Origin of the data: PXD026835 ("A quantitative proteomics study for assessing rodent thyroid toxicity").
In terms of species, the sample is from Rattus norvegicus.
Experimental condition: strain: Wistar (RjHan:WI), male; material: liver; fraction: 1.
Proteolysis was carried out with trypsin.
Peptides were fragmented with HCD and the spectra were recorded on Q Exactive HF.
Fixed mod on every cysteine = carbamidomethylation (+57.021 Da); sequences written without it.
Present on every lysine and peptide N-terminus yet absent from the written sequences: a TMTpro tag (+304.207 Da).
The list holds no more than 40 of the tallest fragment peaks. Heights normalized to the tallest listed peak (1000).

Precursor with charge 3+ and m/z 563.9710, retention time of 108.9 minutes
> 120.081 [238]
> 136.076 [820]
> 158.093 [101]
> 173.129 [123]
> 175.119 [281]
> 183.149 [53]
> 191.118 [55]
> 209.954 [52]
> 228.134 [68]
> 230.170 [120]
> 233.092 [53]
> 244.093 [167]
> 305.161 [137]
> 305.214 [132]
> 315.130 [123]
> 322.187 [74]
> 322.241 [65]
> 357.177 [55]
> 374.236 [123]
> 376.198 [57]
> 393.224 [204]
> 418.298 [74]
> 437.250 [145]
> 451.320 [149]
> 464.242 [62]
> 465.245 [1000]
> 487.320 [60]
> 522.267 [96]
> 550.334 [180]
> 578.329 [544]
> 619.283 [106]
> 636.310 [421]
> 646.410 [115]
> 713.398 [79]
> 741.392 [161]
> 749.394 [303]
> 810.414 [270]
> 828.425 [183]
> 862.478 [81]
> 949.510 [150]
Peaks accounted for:
  465.245 b1
  136.076 Y immonium
  578.329 b2
  636.310 y5
  749.394 y6
  175.119 y1
  810.414 b4-H2O
  120.081 F immonium
  393.224 y3
  828.425 b4
  550.334 a2
  244.093 int(NE)
  741.392 b3
  949.510 y8
  437.250 a1
  305.161 y2-NH3
  305.214 whole tag
  315.130 int(NEA)
  619.283 y5-NH3
  158.093 y1-NH3
  522.267 y4
  862.478 y7
  713.398 a3
  322.187 y2
  228.134 int(IN)
  376.198 y3-NH3
  357.177 int(INE)
Likeliest peptide: CLYSLINEAFR (0.99)
Modifications: only the fixed ones
Molecular formula: C70[13C]7H121N17[15N]2O21S
Calculated monoisotopic mass: 1688.8881 Da
Mass error: +1.8 ppm
Explained intensity: 85%
Cleavages seen: 10 of 10
Source protein: Peroxisomal bifunctional enzyme (Ehhadh, P07896)
Protein positions: 622-632
Precursor neutral mass: 1688.891 Da